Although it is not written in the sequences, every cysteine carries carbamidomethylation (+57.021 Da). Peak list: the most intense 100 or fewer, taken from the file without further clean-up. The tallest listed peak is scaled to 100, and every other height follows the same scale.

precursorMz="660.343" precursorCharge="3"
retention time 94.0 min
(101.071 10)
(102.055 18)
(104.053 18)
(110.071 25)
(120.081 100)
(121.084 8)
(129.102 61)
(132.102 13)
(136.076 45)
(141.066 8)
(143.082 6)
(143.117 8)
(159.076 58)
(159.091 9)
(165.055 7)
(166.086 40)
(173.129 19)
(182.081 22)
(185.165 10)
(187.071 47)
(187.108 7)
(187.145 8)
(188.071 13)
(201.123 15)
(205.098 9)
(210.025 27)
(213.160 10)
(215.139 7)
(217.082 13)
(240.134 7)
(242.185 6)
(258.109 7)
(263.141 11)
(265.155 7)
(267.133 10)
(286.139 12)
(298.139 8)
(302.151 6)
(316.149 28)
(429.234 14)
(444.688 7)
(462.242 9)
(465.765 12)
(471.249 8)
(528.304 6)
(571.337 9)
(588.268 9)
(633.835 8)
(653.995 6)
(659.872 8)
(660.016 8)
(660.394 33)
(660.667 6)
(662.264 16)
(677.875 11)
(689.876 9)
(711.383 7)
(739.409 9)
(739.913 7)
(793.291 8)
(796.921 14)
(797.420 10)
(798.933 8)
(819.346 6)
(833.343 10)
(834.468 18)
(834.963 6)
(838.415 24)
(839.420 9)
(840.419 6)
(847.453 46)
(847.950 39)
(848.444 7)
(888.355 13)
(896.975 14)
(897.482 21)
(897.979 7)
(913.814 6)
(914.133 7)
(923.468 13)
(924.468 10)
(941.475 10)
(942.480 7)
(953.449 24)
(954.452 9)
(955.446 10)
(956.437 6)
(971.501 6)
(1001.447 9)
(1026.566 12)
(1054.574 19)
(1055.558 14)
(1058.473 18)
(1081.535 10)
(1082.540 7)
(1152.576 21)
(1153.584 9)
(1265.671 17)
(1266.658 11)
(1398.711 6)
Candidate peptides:
1) DAVTDVIIAKN(deam)LRGCGLY, probable, 90%
Modifications: deamidation on N11
Chemical formula: C86H143N23O28S
Backbone bonds with an ion: 11 of 17
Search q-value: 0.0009
Protein match: Isoform Alpha-2 of Guanine nucleotide-binding protein G(o) subunit alpha (GNAO1, P09471-2)
Organism: Homo sapiens
Neutral mass: 1978.007 Da
Order not fixed by the main ion series: D1-A2, L12-L17
Annotation: 182.08 = y1 +Y | 838.42 = y7 | 953.45 = y8 +N(deam) | 1081.54 = y9 +K | 1152.58 = y10 +A | 1265.67 = y11 +I | 689.88 = y12^2+ +I | 739.41 = y13^2+ +V | 796.92 = y14^2+ +D | 847.45 = y15^2+ +T | 896.98 = y16^2+ +V | 187.07 = b2 +DA | 286.14 = b3 +V | 1026.57 = b10 | 159.08 = a2 | 298.14 = int(VTD-H2O) | 316.15 = int(VTD) | 429.23 = int(TDVI) | 136.08 = Y immonium | 739.91 = y13^2+ iso1 | 797.42 = y14^2+ iso1 | 839.42 = y7 iso1 | 840.42 = y7 iso2 | 847.95 = y15^2+ iso1 | 848.44 = y15^2+ iso2 | 897.48 = y16^2+ iso1 | 897.98 = y16^2+ iso2 | 954.45 = y8 iso1 | 1082.54 = y9 iso1 | 1153.58 = y10 iso1

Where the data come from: Organism(s): Homo sapiens. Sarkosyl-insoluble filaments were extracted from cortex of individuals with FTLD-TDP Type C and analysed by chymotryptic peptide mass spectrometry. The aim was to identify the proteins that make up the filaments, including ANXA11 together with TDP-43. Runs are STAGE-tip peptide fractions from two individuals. Conditions of this sample: material: prefrontal cortex, sarkosyl-insoluble filament extract; clinical group: FTLD-TDP type C; extract: sarkosyl-insoluble, chymotrypsin digest; fraction: 1. Digestion protease: chymotrypsin. Spectra were recorded on Q Exactive Plus using HCD fragmentation.